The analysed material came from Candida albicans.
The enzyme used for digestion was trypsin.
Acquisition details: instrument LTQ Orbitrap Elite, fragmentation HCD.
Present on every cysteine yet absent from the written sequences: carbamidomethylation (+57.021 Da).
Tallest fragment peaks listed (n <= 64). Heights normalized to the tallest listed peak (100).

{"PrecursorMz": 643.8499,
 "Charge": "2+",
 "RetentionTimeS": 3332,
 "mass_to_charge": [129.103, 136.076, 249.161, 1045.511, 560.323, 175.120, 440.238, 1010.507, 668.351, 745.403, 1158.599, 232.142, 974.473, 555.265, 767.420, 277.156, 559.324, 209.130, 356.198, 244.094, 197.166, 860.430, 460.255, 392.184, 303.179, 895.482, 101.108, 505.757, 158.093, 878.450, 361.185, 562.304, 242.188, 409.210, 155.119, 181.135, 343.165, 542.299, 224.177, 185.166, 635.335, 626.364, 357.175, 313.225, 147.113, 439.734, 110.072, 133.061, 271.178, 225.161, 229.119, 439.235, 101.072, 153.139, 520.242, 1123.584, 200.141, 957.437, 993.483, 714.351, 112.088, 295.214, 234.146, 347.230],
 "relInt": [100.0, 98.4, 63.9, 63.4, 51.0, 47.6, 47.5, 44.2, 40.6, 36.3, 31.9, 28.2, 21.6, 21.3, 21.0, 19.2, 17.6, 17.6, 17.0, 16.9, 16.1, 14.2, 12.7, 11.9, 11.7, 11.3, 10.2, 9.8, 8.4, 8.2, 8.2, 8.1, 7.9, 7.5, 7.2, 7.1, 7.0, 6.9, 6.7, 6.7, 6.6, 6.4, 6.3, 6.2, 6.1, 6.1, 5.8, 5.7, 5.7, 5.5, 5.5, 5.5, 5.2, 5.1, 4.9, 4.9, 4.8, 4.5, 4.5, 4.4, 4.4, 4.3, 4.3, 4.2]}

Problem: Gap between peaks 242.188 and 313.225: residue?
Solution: For a gap of 71.037, the match is alanine (A), with residue mass 71.037.

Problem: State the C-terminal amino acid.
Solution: R = arginine.

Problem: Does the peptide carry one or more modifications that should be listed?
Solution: Modifications to report: none.

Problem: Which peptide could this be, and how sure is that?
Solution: KLANDWVVEGR
Assignment confidence: confident

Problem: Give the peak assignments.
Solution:
| m/z | ion |
|---|---|
| 101.11 | a1+ |
| 112.09 | imm(R-NH3) |
| 158.09 | y1-NH3+ |
| 175.12 | y1+ |
| 224.18 | b2-H2O+ |
| 225.16 | b2-NH3+ |
| 232.14 | y2+ |
| 242.19 | b2+ |
| 295.21 | b3-H2O+ |
| 313.23 | b3+ |
| 361.19 | y3+ |
| 460.26 | y4+ |
| 542.30 | b5+ |
| 559.32 | y5+ |
| 635.34 | p-NH3++ |
| 745.40 | y6+ |
| 860.43 | y7+ |
| 974.47 | y8+ |
| 1045.51 | y9+ |
| 1158.60 | y10+ |

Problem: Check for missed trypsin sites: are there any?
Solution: Missed after K1; count 1.